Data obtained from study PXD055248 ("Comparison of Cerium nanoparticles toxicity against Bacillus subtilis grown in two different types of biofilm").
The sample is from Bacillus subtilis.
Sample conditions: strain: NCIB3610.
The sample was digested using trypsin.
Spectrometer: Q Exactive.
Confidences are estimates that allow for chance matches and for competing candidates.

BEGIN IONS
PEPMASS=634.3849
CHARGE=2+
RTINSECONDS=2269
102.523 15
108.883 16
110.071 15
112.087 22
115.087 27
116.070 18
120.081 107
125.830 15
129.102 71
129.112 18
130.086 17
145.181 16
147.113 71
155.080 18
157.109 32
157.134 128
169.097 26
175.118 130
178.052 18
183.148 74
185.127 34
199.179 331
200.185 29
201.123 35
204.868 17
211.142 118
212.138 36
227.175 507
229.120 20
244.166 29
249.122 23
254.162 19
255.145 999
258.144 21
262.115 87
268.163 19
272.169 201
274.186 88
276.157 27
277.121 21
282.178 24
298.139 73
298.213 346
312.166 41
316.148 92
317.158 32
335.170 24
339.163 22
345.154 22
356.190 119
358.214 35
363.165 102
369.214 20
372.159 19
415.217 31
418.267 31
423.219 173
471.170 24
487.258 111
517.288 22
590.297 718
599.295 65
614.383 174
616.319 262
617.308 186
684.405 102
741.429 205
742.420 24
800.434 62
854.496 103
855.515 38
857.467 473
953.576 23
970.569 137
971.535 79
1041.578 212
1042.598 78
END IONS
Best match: LLAIGGQ[Deamidated]PVATVK (confidence 0.95)
PTMs: deamidation on Q7
Elemental formula: C58H102N14O17
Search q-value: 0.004
Source protein: Metalloregulation DNA-binding stress protein (mrgA, P37960)
Protein positions: 68-80
Residues whose order the peaks leave open: G5-Q7, P8-V9, A10-V12
Ion assignments: {"147.113": "y1", "418.267": "y4", "614.383": "y6", "857.467": "y9", "970.569": "y10", "1041.578": "y11", "227.175": "b2", "298.213": "b3", "129.102": "y1-H2O", "130.086": "y1-NH3", "199.179": "a2", "268.163": "int(PVA)", "369.214": "int(PVAT)"}